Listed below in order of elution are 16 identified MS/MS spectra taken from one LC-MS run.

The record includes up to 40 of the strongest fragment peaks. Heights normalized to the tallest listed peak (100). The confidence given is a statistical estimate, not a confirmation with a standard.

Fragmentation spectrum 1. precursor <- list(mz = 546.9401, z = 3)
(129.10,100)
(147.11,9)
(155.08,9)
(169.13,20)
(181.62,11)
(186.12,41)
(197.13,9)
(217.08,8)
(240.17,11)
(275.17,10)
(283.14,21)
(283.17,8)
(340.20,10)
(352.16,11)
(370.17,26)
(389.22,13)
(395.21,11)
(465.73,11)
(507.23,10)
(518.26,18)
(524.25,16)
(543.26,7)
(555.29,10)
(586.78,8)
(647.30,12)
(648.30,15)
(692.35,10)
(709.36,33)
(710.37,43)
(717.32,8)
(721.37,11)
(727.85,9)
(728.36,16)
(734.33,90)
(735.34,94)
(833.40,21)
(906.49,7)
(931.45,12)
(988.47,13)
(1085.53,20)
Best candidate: GKPGQSPGPVSEENQK
Match confidence: 99%
Peak assignments: 147.11 y1 | 275.17 y2 | 389.22 y3 | 518.26 y4 | 647.30 y5 | 734.33 y6 | 833.40 y7 | 465.73 y8++ | 186.12 b2 | 340.20 b4 | 555.29 b6 | 709.36 b8 | 129.10 y1-H2O | 283.14 int PGQ | 370.17 int PGQS | 524.25 int PGQSPG

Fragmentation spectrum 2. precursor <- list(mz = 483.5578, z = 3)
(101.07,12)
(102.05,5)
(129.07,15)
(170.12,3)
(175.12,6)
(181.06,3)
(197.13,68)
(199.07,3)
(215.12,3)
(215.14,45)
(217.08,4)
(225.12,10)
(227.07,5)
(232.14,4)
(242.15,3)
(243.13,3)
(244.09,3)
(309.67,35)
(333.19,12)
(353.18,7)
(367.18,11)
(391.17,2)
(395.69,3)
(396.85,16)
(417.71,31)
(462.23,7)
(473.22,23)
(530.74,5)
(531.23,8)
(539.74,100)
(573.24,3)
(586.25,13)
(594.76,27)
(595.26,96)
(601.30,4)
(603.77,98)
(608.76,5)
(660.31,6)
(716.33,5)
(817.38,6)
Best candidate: EIQDETDRETGR
Match confidence: 99%
Peak assignments: 175.12 y1 | 232.14 y2 | 333.19 y3 | 462.23 y4 | 309.67 y5++ | 367.18 y6++ | 417.71 y7++ | 539.74 y9++ | 603.77 y10++ | 660.31 y11++ | 243.13 b2 | 215.12 y2-NH3 | 601.30 y5-NH3 | 716.33 y6-NH3 | 817.38 y7-NH3 | 473.22 y8-H2O++ | 530.74 y9-H2O++ | 531.23 y9-NH3++ | 594.76 y10-H2O++ | 595.26 y10-NH3++ | 225.12 b2-H2O | 353.18 b3-H2O | 102.05 a1 | 215.14 a2 | 199.07 int TD-H2O | 217.08 int TD | 242.15 int IQ | 244.09 int QD | 101.07 imm Q

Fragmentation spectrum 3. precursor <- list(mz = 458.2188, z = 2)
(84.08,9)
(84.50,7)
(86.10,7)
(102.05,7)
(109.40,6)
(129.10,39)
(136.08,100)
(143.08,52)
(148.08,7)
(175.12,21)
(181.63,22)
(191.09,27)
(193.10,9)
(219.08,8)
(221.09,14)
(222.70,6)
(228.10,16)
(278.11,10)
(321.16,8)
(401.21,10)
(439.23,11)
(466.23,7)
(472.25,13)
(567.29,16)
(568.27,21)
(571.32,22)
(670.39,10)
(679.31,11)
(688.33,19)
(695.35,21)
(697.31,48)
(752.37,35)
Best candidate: YGGATAGYR
Match confidence: 98%
Peak assignments: 175.12 y1 | 567.29 y5 | 695.35 y7 | 752.37 y8 | 221.09 b2 | 278.11 b3 | 321.16 y2-NH3 | 193.10 a2 | 136.08 imm Y

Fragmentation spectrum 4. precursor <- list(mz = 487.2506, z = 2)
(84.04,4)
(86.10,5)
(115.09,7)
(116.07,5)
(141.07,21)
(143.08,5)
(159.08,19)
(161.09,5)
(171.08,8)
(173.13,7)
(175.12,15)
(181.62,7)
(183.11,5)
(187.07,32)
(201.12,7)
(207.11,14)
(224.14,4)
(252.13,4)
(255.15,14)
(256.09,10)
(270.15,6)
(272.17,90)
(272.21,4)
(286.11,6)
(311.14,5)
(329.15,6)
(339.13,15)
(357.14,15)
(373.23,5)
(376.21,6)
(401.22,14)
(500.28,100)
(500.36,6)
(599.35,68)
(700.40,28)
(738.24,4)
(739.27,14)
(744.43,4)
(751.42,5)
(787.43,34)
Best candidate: ADSTVVEPR
Match confidence: 99%
Peak assignments: 175.12 y1 | 272.17 y2 | 401.22 y3 | 500.28 y4 | 599.35 y5 | 700.40 y6 | 787.43 y7 | 187.07 b2 | 255.15 y2-NH3 | 256.09 b3-H2O | 357.14 b4-H2O | 159.08 a2 | 173.13 int TV-CO | 183.11 int TV-H2O | 201.12 int TV | 84.04 imm E-H2O

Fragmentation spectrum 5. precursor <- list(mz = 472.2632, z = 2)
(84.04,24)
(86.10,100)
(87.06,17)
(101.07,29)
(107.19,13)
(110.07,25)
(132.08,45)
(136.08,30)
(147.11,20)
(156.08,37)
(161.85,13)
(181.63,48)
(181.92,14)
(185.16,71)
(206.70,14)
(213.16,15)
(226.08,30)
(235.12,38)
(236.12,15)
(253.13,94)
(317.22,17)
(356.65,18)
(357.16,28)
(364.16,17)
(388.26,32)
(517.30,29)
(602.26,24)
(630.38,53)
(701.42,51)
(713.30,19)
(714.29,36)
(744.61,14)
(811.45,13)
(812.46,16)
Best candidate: NQAIEAGLK
Match confidence: 99%
Peak assignments: 147.11 y1 | 317.22 y3 | 388.26 y4 | 517.30 y5 | 630.38 y6 | 701.42 y7 | 226.08 b2-NH3 | 87.06 a1 | 84.04 imm E-H2O | 86.10 imm L/I | 101.07 imm Q

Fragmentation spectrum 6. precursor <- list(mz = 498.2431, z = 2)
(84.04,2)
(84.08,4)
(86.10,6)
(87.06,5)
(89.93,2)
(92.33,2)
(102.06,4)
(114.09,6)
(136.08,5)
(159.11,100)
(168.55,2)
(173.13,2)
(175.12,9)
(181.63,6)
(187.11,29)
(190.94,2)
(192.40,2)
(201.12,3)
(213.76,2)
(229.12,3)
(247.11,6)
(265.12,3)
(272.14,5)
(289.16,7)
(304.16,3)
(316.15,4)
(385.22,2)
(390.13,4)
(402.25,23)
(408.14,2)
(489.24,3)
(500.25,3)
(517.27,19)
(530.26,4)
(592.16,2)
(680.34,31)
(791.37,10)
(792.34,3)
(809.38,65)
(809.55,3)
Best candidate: SVEYDLNR
Match confidence: 99%
Peak assignments: 175.12 y1 | 289.16 y2 | 402.25 y3 | 517.27 y4 | 680.34 y5 | 809.38 y6 | 187.11 b2 | 316.15 b3 | 272.14 y2-NH3 | 385.22 y3-NH3 | 500.25 y4-NH3 | 791.37 y6-H2O | 159.11 a2 | 489.24 precursor-H2O++ | 201.12 int VE-CO | 229.12 int VE | 390.13 int EYD-H2O | 408.14 int EYD | 84.04 imm E-H2O | 86.10 imm L/I | 87.06 imm N | 102.06 imm E | 136.08 imm Y

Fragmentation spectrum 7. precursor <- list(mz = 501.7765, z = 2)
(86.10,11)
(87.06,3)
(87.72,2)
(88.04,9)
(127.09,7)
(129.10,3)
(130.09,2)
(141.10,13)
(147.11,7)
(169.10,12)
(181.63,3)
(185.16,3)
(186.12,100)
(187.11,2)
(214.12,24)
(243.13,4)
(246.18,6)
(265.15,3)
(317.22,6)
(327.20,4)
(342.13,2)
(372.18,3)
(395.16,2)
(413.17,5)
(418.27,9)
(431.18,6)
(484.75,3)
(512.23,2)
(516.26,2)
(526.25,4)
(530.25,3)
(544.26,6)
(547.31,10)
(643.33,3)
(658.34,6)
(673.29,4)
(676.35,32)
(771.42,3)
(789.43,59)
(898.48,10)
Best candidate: NVIEETAVK
Match confidence: 99%
Peak assignments: 147.11 y1 | 246.18 y2 | 317.22 y3 | 418.27 y4 | 547.31 y5 | 676.35 y6 | 789.43 y7 | 214.12 b2 | 327.20 b3 | 129.10 y1-H2O | 130.09 y1-NH3 | 265.15 y5-H2O++ | 658.34 y6-H2O | 771.42 y7-H2O | 87.06 a1 | 186.12 a2 | 243.13 int IE | 372.18 int IEE | 431.18 int EETA | 86.10 imm L/I

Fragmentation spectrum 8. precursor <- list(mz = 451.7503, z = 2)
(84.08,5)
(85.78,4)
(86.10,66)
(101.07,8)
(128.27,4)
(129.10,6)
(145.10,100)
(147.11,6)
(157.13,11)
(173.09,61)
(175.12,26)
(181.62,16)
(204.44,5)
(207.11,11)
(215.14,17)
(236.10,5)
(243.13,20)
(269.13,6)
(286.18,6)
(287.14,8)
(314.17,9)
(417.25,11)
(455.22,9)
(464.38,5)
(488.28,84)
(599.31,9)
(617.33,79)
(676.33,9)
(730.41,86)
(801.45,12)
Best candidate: TALEAIER
Match confidence: 99%
Peak assignments: 175.12 y1 | 417.25 y3 | 488.28 y4 | 617.33 y5 | 730.41 y6 | 801.45 y7 | 173.09 b2 | 286.18 b3 | 287.14 y2-NH3 | 599.31 y5-H2O | 145.10 a2 | 215.14 int LE-CO | 243.13 int LE | 314.17 int ALE | 86.10 imm L/I

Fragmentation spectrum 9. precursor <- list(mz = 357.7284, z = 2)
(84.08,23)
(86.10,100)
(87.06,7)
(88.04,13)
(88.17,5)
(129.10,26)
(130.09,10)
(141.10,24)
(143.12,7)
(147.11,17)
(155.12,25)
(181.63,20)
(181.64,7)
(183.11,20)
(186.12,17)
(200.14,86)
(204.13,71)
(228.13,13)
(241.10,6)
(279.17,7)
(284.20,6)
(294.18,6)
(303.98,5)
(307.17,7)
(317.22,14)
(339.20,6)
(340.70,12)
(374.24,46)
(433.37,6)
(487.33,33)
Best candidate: NILGLGK
Match confidence: 98%
Peak assignments: 147.11 y1 | 204.13 y2 | 317.22 y3 | 374.24 y4 | 487.33 y5 | 228.13 b2 | 129.10 y1-H2O | 130.09 y1-NH3 | 186.12 y2-H2O | 87.06 a1 | 200.14 a2 | 284.20 int ILG | 84.08 imm K-NH3 | 86.10 imm L/I

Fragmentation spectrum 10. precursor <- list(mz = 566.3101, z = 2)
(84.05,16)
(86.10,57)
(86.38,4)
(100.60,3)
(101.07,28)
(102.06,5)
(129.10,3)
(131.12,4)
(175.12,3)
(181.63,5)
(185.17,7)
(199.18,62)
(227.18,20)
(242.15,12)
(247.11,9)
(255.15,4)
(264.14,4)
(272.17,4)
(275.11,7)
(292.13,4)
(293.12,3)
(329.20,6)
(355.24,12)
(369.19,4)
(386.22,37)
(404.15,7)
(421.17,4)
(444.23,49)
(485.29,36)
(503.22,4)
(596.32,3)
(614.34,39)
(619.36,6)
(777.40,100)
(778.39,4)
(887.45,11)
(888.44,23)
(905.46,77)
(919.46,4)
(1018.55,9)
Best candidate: LLQYEVGGPR
Match confidence: 99%
Peak assignments: 175.12 y1 | 272.17 y2 | 329.20 y3 | 386.22 y4 | 485.29 y5 | 614.34 y6 | 777.40 y7 | 905.46 y8 | 1018.55 y9 | 227.18 b2 | 355.24 b3 | 255.15 y2-NH3 | 369.19 y4-NH3 | 596.32 y6-H2O | 887.45 y8-H2O | 888.44 y8-NH3 | 444.23 y8-H2O++ | 199.18 a2 | 242.15 int LQ | 264.14 int QY-CO | 275.11 int YE-H2O | 292.13 int QY | 293.12 int YE | 84.05 imm E-H2O | 86.10 imm L/I | 101.07 imm Q | 102.06 imm E

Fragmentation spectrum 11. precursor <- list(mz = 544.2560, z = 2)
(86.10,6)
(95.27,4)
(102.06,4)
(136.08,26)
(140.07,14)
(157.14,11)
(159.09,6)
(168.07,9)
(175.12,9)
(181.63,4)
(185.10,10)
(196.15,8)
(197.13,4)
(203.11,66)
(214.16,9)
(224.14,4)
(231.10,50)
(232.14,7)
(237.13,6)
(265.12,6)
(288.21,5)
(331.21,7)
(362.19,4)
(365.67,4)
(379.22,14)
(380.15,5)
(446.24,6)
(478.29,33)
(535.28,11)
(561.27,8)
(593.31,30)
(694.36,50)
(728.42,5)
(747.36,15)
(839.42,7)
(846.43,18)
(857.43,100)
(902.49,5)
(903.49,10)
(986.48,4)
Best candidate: TEYTDVFGR
Match confidence: 99%
Peak assignments: 175.12 y1 | 232.14 y2 | 379.22 y3 | 478.29 y4 | 593.31 y5 | 694.36 y6 | 857.43 y7 | 986.48 y8 | 231.10 b2 | 362.19 y3-NH3 | 839.42 y7-H2O | 203.11 a2 | 237.13 int YT-CO | 265.12 int YT | 380.15 int YTD | 102.06 imm E | 136.08 imm Y

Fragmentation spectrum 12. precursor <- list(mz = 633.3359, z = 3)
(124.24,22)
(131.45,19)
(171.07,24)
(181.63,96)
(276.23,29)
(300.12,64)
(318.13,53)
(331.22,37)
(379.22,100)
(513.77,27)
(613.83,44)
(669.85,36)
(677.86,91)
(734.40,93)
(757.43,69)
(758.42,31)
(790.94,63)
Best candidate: TSEIIQSLGPDPTLDRR
Match confidence: 90%
Peak assignments: 331.22 y2 | 757.43 y6 | 379.22 y6++ | 513.77 y9++ | 613.83 y11++ | 677.86 y12++ | 734.40 y13++ | 790.94 y14++ | 318.13 b3 | 300.12 b3-H2O

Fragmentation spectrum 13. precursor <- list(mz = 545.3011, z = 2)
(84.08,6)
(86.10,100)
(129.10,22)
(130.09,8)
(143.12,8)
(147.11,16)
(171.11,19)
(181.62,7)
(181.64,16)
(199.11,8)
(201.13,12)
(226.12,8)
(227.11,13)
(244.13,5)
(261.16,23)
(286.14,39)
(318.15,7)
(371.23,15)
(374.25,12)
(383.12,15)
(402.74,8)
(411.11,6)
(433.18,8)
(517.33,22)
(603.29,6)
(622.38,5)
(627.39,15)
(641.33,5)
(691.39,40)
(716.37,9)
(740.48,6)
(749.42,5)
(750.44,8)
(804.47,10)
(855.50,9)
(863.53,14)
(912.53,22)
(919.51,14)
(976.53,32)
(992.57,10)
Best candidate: LGDIM[Oxidation]GLLNK
Match confidence: 99%
Peak assignments: 147.11 y1 | 261.16 y2 | 374.25 y3 | 691.39 y6 | 804.47 y7 | 402.74 y7++ | 919.51 y8 | 976.53 y9 | 171.11 b2 | 286.14 b3 | 603.29 b6 | 716.37 b7 | 129.10 y1-H2O | 130.09 y1-NH3 | 244.13 y2-NH3 | 627.39 y6-CH4SO | 740.48 y7-CH4SO | 912.53 y9-CH4SO | 143.12 a2 | 84.08 imm K-NH3 | 86.10 imm L/I

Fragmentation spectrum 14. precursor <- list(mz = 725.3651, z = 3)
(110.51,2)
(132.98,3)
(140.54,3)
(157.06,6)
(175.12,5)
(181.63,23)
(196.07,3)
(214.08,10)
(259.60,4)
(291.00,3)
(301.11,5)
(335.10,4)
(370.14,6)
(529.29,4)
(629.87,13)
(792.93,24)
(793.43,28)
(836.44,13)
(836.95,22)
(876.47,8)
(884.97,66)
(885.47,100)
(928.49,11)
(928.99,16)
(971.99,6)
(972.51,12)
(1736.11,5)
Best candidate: GSSSSPSPNDAVLESARPFLR
Match confidence: 90%
Peak assignments: 175.12 y1 | 629.87 y11++ | 792.93 y14++ | 836.44 y15++ | 884.97 y16++ | 928.49 y17++ | 971.99 y18++ | 876.47 y16-NH3++ | 214.08 b3-H2O | 301.11 b4-H2O | 793.43 y14++ 13C | 836.95 y15++ 13C | 885.47 y16++ 13C | 928.99 y17++ 13C

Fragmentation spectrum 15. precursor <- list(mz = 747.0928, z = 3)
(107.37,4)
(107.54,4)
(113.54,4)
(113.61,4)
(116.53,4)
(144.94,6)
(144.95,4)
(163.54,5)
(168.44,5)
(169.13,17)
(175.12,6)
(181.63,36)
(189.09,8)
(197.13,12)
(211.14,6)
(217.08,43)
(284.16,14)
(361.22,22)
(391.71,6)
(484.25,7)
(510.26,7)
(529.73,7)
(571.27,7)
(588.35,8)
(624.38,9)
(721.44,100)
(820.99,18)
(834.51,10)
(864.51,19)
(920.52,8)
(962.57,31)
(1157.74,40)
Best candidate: SEVPVSPEEKPLLLPGPPVVR
Match confidence: 90%
Peak assignments: 175.12 y1 | 624.38 y6 | 721.44 y7 | 361.22 y7++ | 1157.74 y11 | 820.99 y15++ | 864.51 y16++ | 962.57 y18++ | 217.08 b2 | 189.09 a2 | 169.13 int VP-CO | 197.13 int VP | 211.14 int PL | 284.16 int PVS | 484.25 int PEEK | 510.26 int PVSPE

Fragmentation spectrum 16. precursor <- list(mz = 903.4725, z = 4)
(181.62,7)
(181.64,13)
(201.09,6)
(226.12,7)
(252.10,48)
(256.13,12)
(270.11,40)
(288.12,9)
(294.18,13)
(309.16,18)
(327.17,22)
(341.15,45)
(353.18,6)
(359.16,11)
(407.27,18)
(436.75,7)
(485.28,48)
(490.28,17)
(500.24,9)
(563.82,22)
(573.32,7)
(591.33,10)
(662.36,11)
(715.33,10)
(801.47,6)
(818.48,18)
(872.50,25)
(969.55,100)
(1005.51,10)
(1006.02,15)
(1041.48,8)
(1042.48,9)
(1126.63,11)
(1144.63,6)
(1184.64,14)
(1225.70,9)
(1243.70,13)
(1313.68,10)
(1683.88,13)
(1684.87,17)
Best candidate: [Acetyl]-ASSAPPVLPISNPQTVPSAAPSSVESQPPIATPAFR
Match confidence: 90%
Peak assignments: 490.28 y4 | 591.33 y5 | 662.36 y6 | 872.50 y8 | 436.75 y8++ | 969.55 y9 | 485.28 y9++ | 1184.64 y11 | 1313.68 y12 | 1683.88 y16 | 1005.51 y20++ | 201.09 b2 | 288.12 b3 | 359.16 b4 | 573.32 y5-H2O | 270.11 b3-H2O | 341.15 b4-H2O | 226.12 int PQ | 256.13 int SAP | 294.18 int PPV | 309.16 int PQT-H2O | 327.17 int PQT | 353.18 int SAPP | 407.27 int PPVL | 500.24 int PSSVE | 1006.02 y20++ 13C | 1684.87 y16 13C

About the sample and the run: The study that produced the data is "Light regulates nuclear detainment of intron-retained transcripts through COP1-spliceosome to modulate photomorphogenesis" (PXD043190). This sample is of Arabidopsis thaliana origin. Conditions of this sample: genotype: DCS1 overexpression (YFP tag); treatment: immunoprecipitation bait DCS1 (YFP tag). Digestion enzyme: trypsin. Fragmentation by HCD; spectra measured on Orbitrap Fusion.